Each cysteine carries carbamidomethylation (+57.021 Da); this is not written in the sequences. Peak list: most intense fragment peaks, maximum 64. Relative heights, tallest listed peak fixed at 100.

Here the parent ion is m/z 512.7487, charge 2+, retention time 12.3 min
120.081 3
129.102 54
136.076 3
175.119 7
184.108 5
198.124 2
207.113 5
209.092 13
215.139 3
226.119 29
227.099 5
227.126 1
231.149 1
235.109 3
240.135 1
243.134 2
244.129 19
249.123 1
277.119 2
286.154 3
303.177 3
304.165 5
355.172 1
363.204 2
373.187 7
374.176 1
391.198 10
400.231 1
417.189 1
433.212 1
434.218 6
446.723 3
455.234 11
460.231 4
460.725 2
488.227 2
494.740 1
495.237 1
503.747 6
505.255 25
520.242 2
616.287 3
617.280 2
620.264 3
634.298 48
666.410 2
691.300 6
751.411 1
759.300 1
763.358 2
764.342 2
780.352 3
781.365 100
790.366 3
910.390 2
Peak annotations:
781.37 → y6
634.30 → y5
226.12 → b2-18
505.26 → y4
244.13 → b2
455.23 → y7^2
391.20 → b3
175.12 → y1
373.19 → b3-18
503.75 → prec-18^2
434.22 → y3
120.08 → imm(F)
286.15 → y2-17
303.18 → y2
616.29 → y5-18
446.72 → y7-17^2
764.34 → y6-17
520.24 → b4
277.12 → int FE
363.20 → a3
488.23 → y4-17
763.36 → y6-18
249.12 → int FE-28
417.19 → y3-17
Top candidate: DKFEAMQR, very strong
Formula: C43H69N13O14S | Theoretical neutral mass: 1023.4808 Da | Mass error: +2.0 ppm | Matched intensity: 68% | Bonds covered: 7 of 7 | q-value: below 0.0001 | Taxon: Mus musculus | Order not fixed by the main ion series: none

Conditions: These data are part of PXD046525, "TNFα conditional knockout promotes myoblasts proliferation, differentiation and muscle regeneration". Material from Mus musculus was analysed. Protease for the digest: trypsin. Recorded with HCD fragmentation (instrument: Orbitrap Exploris 480).